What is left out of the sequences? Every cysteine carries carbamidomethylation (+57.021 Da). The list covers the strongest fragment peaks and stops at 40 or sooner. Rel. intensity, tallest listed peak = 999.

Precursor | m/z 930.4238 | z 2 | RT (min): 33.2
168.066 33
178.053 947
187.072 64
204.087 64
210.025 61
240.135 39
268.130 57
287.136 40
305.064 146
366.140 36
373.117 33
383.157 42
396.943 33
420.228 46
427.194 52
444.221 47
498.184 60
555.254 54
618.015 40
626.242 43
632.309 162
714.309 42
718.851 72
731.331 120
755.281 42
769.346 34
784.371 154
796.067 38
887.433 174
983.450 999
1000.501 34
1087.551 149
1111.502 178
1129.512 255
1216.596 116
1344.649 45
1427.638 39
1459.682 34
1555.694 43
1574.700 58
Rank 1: EGVDDQESLRPSNQQAS [0.99]
Elemental formula: C73H118N24O33
Calculated mass: 1858.8293 Da
Bonds covered: 10 of 16
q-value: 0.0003
From protein: Secretogranin-1 (Chgb, P16014)
Protein positions: 131-147
Species: Mus musculus
Measured neutral mass: 1858.833 Da
Residues the ladder does not order: E1-G2, S8-L9, P11-N13, Q15-S17
Fragment ions: [(187.072, "b2"), (268.130, "b3-18"), (287.136, "y3-18"), (383.157, "b4-18"), (427.194, "PSNQ internal"), (444.221, "y8^2"), (498.184, "b5-18"), (555.254, "PSNQQ internal"), (626.242, "b6-18"), (714.309, "y7-17"), (731.331, "y7"), (755.281, "b7-18"), (769.346, "b14-18^2"), (887.433, "y8"), (1087.551, "y10"), (1111.502, "b10-18"), (1129.512, "b10"), (1216.596, "y11"), (1344.649, "y12"), (1427.638, "b13"), (1459.682, "y13"), (1555.694, "b14"), (1574.700, "y14")]

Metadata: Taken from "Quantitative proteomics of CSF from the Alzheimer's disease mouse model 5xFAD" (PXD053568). The analysed material came from Mus musculus. Sample details: material: cerebrospinal fluid. The sample was digested using trypsin. Instrument = Q Exactive HF; fragmentation = HCD.